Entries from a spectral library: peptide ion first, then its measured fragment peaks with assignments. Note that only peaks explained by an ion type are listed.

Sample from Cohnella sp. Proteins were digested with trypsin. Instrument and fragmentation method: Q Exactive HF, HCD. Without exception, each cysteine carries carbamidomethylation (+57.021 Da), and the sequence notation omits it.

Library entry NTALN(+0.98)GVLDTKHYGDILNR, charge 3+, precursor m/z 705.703
110.07	122	imm(H)
136.08	224	imm(Y)
173.09	79	int TA
175.12	242	y1
188.10	329	a2
198.09	143	b2-H2O
199.07	66	b2-NH3
216.10	999	b2
228.14	67	int LN
259.14	104	a3
269.12	171	b3-H2O
287.14	336	b3
382.21	62	b4-H2O
400.22	70	b4
494.26	65	y8^2
494.76	71	y8^2 M+1
515.33	150	y4
608.82	129	y10^2
666.34	89	y11^2
687.39	197	y6
700.03	156	parent-NH3^3
722.88	109	y12^2
772.42	119	y13^2
800.93	355	y14^2
849.44	147	y15-H2O^2
849.93	172	y15-NH3^2
850.44	253	y7
858.44	973	y15^2
905.98	86	y16-H2O^2
906.47	106	y16-NH3^2
914.99	440	y16^2
950.50	360	y17^2
987.50	215	y8
1216.64	82	y10
Probability correct: 99%

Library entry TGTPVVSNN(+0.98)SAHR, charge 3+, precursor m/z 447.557
110.07	999	imm(H)
131.08	172	a2
159.08	587	b2
175.12	477	y1
260.13	202	b3
296.20	261	int PVV
312.18	176	y2
361.18	304	y10^3
383.22	223	y3
438.24	480	b5-H2O
443.21	176	y8^2
470.25	594	y4
483.75	302	y9-H2O^2
541.27	400	y10^2
585.27	464	y5
699.33	289	y6
786.35	610	y7
885.43	437	y8
984.49	237	y9
Probability correct: 95%
Other possibilities: TGTPVVSN(+0.98)NSAHR, probability 5%

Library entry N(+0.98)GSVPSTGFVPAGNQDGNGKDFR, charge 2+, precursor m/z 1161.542
175.12	54	y1
242.08	113	b3-H2O
260.09	105	b3
286.14	53	int PST
322.19	382	y2
341.15	124	b4-H2O
490.23	137	int PSTGF
589.30	348	int PSTGFV
622.33	55	y5
793.40	256	y7
830.38	101	b9-H2O
848.38	87	b9
929.44	100	b10-H2O
947.45	175	b10
973.96	56	y19-NH3^2
974.45	82	y19-NH3^2 M+1
982.47	794	y19^2
1104.02	83	y22^2
1104.53	127	y22^2 M+1
1357.63	40	y13-H2O
1358.62	58	y13-NH3
1375.64	999	y13
1963.93	79	y19
Probability correct: 98%

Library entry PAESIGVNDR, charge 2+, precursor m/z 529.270
102.06	253	imm(E)
141.10	788	a2
158.09	165	y1-NH3
169.10	999	b2
175.12	848	y1
258.15	150	int SIG
270.15	159	a3
298.14	426	b3
367.16	163	b4-H2O
385.17	208	b4
404.19	137	y3
503.26	137	y4
520.26	316	parent-H2O^2
560.28	966	y5
673.37	288	y6
760.40	643	y7
889.44	733	y8
960.48	592	y9
Probability correct: 99%

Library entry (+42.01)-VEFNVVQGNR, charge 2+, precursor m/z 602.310
101.07	151	imm(Q)
102.06	361	imm(E)
114.09	833	a1
120.08	698	imm(F)
175.12	474	y1
200.14	104	int VQ-CO
228.14	220	int VQ
243.13	718	a2
253.12	218	b2-H2O
262.12	150	int FN
271.13	999	b2
346.18	223	y3
418.20	161	b3
474.24	518	y4
532.24	190	b4
573.31	930	y5
631.31	182	b5
672.39	386	y6
786.42	610	y7
916.47	177	y8-NH3
933.49	948	y8
1045.51	113	y9-NH3
1062.53	167	y9
Probability correct: 90%